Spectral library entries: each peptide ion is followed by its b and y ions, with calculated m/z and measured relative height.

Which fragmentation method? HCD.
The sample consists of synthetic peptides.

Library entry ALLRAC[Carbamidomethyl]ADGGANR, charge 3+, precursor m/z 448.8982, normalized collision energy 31
175.119 : 9 = y(1)
185.128 : 12 = b(2)
209.114 : 2 = y(4)++
289.162 : 5 = y(2)
360.199 : 8 = y(3)
417.220 : 9 = y(4)
454.314 : 4 = b(4)
474.242 : 46 = y(5)
524.241 : 12 = y(10)++
525.351 : 2 = b(5)
580.783 : 100 = y(11)++
589.269 : 20 = y(6)
637.325 : 14 = y(12)++
660.306 : 7 = y(7)
685.381 : 7 = b(6)
756.419 : 3 = b(7)
820.337 : 2 = y(8)
871.445 : 3 = b(8)
891.374 : 6 = y(9)

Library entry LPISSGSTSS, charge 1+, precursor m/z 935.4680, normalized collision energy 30
193.082 : 10 = y(2)
211.144 : 100 = b(2)
294.130 : 10 = y(3)
324.228 : 44 = b(3)
411.260 : 59 = b(4)
498.292 : 26 = b(5)
525.215 : 7 = y(6)
555.314 : 29 = b(6)
612.247 : 58 = y(7)
642.346 : 18 = b(7)
743.393 : 14 = b(8)
822.384 : 71 = y(9)
830.425 : 14 = b(9)

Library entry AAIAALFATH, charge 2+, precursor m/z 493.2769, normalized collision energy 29
143.081 : 20 = b(2)
156.077 : 35 = y(1)
256.166 : 72 = b(3)
257.124 : 36 = y(2)
294.661 : 1 = y(5)++
327.203 : 25 = b(4)
328.162 : 24 = y(3)
330.179 : 1 = y(6)++
398.240 : 18 = b(5)
422.240 : 9 = y(8)++
475.230 : 46 = y(4)
511.324 : 3 = b(6)
588.314 : 42 = y(5)
659.351 : 78 = y(6)
730.388 : 100 = y(7)
843.472 : 18 = y(8)
914.509 : 2 = y(9)

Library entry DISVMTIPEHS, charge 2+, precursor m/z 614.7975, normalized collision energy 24
106.050 : 27 = y(1)
229.118 : 60 = b(2)
243.109 : 7 = y(2)
316.150 : 20 = b(3)
415.219 : 20 = b(4)
469.204 : 100 = y(4)
546.259 : 7 = b(5)
557.284 : 7 = y(10)++
582.288 : 33 = y(5)
683.336 : 53 = y(6)
760.391 : 20 = b(7)
814.376 : 93 = y(7)
913.445 : 27 = y(8)
1000.477 : 40 = y(9)

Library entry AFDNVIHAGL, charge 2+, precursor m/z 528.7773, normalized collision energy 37
132.102 : 8 = y(1)
189.123 : 7 = y(2)
219.113 : 26 = b(2)
260.160 : 4 = y(3)
334.140 : 9 = b(3)
397.219 : 100 = y(4)
448.183 : 2 = b(4)
510.303 : 23 = y(5)
547.251 : 3 = b(5)
609.372 : 6 = y(6)
723.415 : 8 = y(7)
797.394 : 1 = b(7)
838.442 : 13 = y(8)

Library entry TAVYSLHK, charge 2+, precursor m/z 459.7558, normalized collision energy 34
147.113 : 10 = y(1)
173.092 : 100 = b(2)
272.160 : 11 = b(3)
284.172 : 67 = y(2)
324.179 : 5 = y(5)++
373.713 : 8 = y(6)++
397.256 : 14 = y(3)
409.232 : 5 = y(7)++
484.288 : 43 = y(4)
647.351 : 89 = y(5)
746.420 : 61 = y(6)
817.457 : 12 = y(7)

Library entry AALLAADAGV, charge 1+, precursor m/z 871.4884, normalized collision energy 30
118.086 : 1 = y(1)
143.081 : 6 = b(2)
175.108 : 4 = y(2)
246.145 : 8 = y(3)
256.166 : 100 = b(3)
361.172 : 4 = y(4)
369.250 : 62 = b(4)
432.209 : 7 = y(5)
440.287 : 59 = b(5)
503.246 : 7 = y(6)
511.324 : 20 = b(6)
616.330 : 5 = y(7)
626.351 : 32 = b(7)
697.388 : 7 = b(8)
754.409 : 4 = b(9)